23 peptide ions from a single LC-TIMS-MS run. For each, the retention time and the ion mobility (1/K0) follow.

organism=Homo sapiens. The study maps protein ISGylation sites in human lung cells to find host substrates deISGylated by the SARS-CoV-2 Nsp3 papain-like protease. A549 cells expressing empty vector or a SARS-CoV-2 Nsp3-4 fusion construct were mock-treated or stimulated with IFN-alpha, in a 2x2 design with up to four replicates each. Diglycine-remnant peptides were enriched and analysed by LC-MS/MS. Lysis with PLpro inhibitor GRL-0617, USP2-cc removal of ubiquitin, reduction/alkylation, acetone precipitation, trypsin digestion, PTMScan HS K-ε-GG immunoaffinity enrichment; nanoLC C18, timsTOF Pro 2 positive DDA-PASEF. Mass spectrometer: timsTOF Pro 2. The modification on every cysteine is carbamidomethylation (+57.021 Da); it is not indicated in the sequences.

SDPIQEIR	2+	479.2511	27.0	0.792
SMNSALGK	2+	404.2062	19.0	0.722
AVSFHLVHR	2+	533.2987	25.3	0.831
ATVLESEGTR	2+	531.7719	21.2	0.798
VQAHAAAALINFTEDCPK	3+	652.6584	35.6	0.838
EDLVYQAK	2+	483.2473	24.3	0.797
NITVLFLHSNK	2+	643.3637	36.8	0.948
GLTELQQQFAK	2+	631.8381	33.5	0.897
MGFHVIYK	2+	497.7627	29.8	0.795
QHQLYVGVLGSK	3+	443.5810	29.9	0.736
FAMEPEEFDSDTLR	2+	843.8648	38.5	1.016
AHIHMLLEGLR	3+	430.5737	32.7	0.774
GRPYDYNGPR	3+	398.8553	20.7	0.708
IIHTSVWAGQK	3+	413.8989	25.7	0.712
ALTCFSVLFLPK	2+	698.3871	49.3	0.988
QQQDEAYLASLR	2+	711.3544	32.4	0.947
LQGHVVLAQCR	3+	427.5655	22.6	0.710
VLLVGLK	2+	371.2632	34.9	0.718
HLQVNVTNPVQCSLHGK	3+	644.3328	28.7	0.869
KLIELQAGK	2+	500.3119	24.7	0.807
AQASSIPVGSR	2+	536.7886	21.5	0.810
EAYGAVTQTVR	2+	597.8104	24.7	0.875
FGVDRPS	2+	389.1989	22.3	0.703